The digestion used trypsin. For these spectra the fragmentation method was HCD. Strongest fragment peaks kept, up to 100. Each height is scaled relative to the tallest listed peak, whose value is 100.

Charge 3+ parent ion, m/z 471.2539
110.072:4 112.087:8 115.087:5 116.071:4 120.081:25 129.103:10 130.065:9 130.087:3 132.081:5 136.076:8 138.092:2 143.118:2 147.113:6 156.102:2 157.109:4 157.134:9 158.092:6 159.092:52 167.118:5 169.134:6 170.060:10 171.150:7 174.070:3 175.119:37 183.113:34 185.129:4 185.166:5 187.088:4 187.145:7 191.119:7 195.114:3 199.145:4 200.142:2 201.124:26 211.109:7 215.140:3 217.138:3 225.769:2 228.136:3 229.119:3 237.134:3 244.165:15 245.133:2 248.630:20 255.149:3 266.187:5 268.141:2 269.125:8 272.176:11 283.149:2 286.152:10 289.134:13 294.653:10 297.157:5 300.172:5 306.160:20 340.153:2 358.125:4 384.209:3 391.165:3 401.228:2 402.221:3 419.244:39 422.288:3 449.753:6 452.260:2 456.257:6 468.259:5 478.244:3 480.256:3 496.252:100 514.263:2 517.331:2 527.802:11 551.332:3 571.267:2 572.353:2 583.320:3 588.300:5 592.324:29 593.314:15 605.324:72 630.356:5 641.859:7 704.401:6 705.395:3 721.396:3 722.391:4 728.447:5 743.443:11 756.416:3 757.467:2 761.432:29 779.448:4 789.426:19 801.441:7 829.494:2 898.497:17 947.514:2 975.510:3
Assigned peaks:
ion	m/z
y1	175.119
y2	306.160
y3	419.244
y4	605.324
y6	801.441
y6^2+	401.228
y7	898.497
y7^2+	449.753
y8^2+	527.802
y9^2+	592.324
y10^2+	641.859
b2	229.119
b4	514.263
y1-H2O	157.109
y1-NH3	158.092
y2-NH3	289.134
y3-NH3	402.221
y4-NH3	588.300
y4-NH3^2+	294.653
y9-H2O^2+	583.320
b2-H2O	211.109
b3-H2O	340.153
b4-H2O	496.252
b4-H2O^2+	248.630
b5-H2O^2+	297.157
b7-H2O	789.426
b8-H2O	975.510
a2	201.124
PP-CO internal	167.118
PP internal	195.114
LM-CO internal	217.138
LM internal	245.133
ER-H2O internal	268.141
WL-CO internal	272.176
ER internal	286.152
WL internal	300.172
ERPP internal	480.256
imm. R-NH3	112.087
imm. W	159.092
What it could be:
1. EVERPPVWLMR, probability 99%
Modified residues: none; Error: -3.1 ppm; Explained intensity: 62%; Bonds covered: 9 of 10